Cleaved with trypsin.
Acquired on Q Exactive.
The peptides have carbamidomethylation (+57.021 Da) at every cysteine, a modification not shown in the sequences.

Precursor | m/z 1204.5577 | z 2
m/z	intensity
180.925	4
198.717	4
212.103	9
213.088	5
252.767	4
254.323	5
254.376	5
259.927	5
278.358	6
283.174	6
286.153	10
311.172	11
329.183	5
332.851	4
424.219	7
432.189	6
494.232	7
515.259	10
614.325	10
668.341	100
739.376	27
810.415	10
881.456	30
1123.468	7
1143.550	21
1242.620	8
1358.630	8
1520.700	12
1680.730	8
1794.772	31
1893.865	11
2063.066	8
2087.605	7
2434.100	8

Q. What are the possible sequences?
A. AGTVWVNCYDVFDAAAPFGGYK [99%]

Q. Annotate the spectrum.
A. 424.219 -> y4+, 668.341 -> y6+ +PF, 739.376 -> y7+ +A, 810.415 -> y8+ +A, 881.456 -> y9+ +A, 1143.550 -> y11+ +FD, 1242.620 -> y12+ +V, 1520.700 -> y14+ +YD, 1680.730 -> y15+ +C, 1794.772 -> y16+ +N, 1893.865 -> y17+ +V, 329.183 -> b4+, 515.259 -> b5+ +W, 614.325 -> b6+ +V, 212.103 -> b3-H2O+, 311.172 -> b4-H2O+, 286.153 -> internal-VW

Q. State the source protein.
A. aldehyde dehydrogenase (NAD(+)) (MEDL_37064, A0A8S3T4E0), residues 468 to 489.